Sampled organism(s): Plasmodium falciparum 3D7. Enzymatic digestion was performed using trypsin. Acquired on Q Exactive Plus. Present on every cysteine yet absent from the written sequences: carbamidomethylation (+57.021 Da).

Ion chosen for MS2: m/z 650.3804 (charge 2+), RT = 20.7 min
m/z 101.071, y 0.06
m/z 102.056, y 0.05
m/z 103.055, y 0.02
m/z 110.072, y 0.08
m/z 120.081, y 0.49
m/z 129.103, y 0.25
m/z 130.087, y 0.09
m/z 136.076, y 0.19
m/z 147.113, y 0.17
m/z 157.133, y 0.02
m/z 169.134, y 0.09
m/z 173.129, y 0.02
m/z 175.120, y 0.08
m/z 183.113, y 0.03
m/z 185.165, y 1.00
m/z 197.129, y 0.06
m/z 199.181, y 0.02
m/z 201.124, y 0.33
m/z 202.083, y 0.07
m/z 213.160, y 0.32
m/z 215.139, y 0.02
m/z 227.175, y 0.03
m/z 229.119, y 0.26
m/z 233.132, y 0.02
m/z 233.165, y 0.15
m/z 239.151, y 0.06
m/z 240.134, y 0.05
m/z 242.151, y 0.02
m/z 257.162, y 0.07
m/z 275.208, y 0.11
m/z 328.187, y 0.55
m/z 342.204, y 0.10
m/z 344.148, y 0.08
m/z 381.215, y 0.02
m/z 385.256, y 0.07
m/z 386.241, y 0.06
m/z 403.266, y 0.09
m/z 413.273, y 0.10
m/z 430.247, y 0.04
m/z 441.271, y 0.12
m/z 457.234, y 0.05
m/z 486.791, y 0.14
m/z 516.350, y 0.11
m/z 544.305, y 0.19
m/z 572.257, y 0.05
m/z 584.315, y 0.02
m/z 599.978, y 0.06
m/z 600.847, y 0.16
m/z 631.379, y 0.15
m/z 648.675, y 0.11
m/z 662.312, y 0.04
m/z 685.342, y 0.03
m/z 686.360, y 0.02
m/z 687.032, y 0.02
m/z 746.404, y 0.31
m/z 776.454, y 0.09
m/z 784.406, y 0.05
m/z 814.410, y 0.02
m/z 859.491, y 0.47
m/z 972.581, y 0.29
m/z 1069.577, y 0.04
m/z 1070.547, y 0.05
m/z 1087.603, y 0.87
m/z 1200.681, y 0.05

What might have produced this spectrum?
VIDILDDIQKK
Match confidence: secure, 99%

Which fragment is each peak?
imm Q = 101.071, y1-H2O = 129.103, y1-NH3 = 130.087, y1 = 147.113, a2 = 185.165, internal IL-CO = 199.181, internal ID-CO = 201.124, b2 = 213.160, internal IL = 227.175, internal ID = 229.119, internal IQ = 242.151, internal QK = 257.162, y2 = 275.208, b3 = 328.187, internal IDI = 342.204, internal LDD = 344.148, y3-H2O = 385.256, y3-NH3 = 386.241, y3 = 403.266, a4 = 413.273, y7 2+ = 430.247, b4 = 441.271, y8 2+ = 486.791, y4 = 516.350, y9 2+ = 544.305, y10 2+ = 600.847, y5 = 631.379, y6 = 746.404, b7 = 784.406, y7 = 859.491, y8 = 972.581, y9 = 1087.603, y10 = 1200.681

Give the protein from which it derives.
Osmiophilic body protein G377 (PF3D7_1250100, Q8I4T3), residues 1174 to 1184.

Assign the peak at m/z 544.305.
Ion: y9 2+. m/z: 544.305. Corresponds to the last 9 residues (DILDDIQKK), charge 2+.

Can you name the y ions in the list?
y1, y2, y3, y4, y5, y6, y7, y8, y9 and y10.